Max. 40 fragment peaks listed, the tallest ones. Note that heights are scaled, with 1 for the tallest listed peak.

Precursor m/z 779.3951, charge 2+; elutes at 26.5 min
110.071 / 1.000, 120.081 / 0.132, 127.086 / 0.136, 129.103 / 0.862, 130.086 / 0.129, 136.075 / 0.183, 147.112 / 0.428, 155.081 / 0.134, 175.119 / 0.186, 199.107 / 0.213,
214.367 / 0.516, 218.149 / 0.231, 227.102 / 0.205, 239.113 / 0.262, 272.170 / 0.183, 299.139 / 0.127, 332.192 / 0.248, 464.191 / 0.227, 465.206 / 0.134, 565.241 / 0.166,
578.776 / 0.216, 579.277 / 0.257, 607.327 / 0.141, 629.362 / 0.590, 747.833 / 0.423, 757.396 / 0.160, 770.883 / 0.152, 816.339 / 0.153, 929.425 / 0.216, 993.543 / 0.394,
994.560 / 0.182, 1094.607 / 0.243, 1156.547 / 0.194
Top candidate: YYHTHNLPTVNAK
How sure: very strong
Calculated monoisotopic mass: 1556.7736 Da | Precursor error: +1.3 ppm | Matched intensity: 63% | Taxon: Dreissena polymorpha | Observed mass: 1556.776 Da | Order not fixed by the main ion series: Y1-H3, H5-N6, P8-V10
What each peak is: y1 +K = 147.11; y2 +A = 218.15; y3 +N = 332.19; y6 +PTV = 629.36; y9 +HNL = 993.54; b3 +YYH = 464.19; b4 +T = 565.24; b6 +HN = 816.34; b7 +L = 929.43; y1-H2O = 129.10; y1-NH3 = 130.09; y11-H2O++ = 607.33; a2 = 299.14; p-NH3++ = 770.88; internal PT = 199.11; internal HT = 239.11; immonium H = 110.07; immonium Y = 136.08

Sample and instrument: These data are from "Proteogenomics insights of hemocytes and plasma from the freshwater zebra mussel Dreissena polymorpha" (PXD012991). Organism(s): Dreissena polymorpha. The protease here was trypsin. Mass spectrometer used: Q Exactive.